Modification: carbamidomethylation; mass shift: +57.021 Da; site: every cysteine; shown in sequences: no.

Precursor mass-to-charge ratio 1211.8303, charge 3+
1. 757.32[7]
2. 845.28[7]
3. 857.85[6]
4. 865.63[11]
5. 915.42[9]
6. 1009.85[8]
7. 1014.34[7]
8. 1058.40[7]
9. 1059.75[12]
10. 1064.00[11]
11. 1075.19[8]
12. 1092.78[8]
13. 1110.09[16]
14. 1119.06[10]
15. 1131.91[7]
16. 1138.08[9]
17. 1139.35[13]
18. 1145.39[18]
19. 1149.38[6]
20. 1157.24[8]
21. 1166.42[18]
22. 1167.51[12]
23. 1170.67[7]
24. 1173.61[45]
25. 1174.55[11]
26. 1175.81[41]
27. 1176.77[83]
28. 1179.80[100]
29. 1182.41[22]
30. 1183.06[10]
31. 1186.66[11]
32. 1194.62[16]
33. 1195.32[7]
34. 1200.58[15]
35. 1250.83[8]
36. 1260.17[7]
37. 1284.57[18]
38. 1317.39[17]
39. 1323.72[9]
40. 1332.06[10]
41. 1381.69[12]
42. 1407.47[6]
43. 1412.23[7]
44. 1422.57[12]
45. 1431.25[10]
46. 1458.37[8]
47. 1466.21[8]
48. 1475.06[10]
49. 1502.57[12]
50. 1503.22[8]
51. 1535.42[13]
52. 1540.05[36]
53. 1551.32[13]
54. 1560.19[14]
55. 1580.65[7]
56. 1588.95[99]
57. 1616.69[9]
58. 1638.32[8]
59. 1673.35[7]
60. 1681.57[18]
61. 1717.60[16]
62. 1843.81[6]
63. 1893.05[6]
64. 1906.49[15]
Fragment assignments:
y12 1284.57
y16^2 865.63
y29^2 1502.57
y33^2 1681.57
y35^3 1183.06
b24^2 1175.81
b28^2 1323.72
b29^2 1407.47
b35^3 1182.41
y11-H2O 1195.32
y12-H3PO4 1186.66
y26-H3PO4^2 1332.06
y32-H3PO4^2 1588.95
b9-NH3 757.32
b30-H3PO4^2 1422.57
y22^2 or b24-H2O^2 1166.42
Proposed sequence: SNASVGNGSVEDANTDASEVSKDDAGPAS[Phospho]EEEKSEA (40%); else SNASVGNGSVEDANTDASEVSKDDAGPASEEEKS[Phospho]EA (30%); else something unlisted (30%)
These differ only in where the modification sits.
Precursor neutral mass: 3632.469 Da

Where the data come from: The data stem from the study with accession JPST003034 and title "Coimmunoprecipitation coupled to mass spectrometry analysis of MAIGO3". Species of origin: Arabidopsis thaliana. Digested with trypsin. The instrument used was LTQ Orbitrap. MS2 resolution: low (0.5 m/z tolerance).